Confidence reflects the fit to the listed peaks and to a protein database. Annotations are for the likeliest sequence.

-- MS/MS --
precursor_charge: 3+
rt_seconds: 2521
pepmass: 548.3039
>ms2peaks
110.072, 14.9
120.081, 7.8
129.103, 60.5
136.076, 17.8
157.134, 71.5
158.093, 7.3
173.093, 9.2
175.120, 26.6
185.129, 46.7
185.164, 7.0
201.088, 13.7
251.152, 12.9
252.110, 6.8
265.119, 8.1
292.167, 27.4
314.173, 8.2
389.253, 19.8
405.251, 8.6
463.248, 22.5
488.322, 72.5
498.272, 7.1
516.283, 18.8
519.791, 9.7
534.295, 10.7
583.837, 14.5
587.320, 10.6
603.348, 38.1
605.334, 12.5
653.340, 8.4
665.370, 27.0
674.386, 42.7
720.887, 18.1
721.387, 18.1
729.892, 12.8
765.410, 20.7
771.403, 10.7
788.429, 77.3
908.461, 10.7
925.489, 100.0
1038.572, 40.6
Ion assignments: y1 +R = 175.120 | y3 +TL = 389.253 | y4 +V = 488.322 | y5 +D = 603.348 | y6 +A = 674.386 | y7 +N = 788.429 | y8 +H = 925.489 | y8++ = 463.248 | y9 +I = 1038.572 | y9++ = 519.791 | y10++ +K = 583.837 | y11++ +Y = 665.370 | y12++ +E = 729.892 | y13++ +A = 765.410 | b2 +LA = 185.129 | b3 +E = 314.173 | b5 +YK = 605.334 | y1-NH3 = 158.093 | y7-NH3 = 771.403 | y8-NH3 = 908.461 | y12-H2O++ = 720.887 | b5-H2O = 587.320 | a2 = 157.134 | AE-CO internal = 173.093 | AE internal = 201.088 | IH internal = 251.152 | HN internal = 252.110 | YK internal = 292.167 | YKI internal = 405.251 | EYKI internal = 534.295 | imm. H = 110.072 | imm. Y = 136.076 | y12-H2O++ iso1 = 721.387
Peptide call: LAEYKIHNADVTLR, 0.99
Modified residues: none | Formula: C73H119N21O22 | Precursor mass error: +3.7 ppm | Share of listed intensity explained: 88% | From protein: Developmentally-regulated GTP-binding protein 1 (DRG1, Q9Y295) | Position in protein: 209-222 | Species: Homo sapiens | Observed mass: 1641.890 Da

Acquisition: The sample was taken from Homo sapiens. Peptide fragmentation: HCD.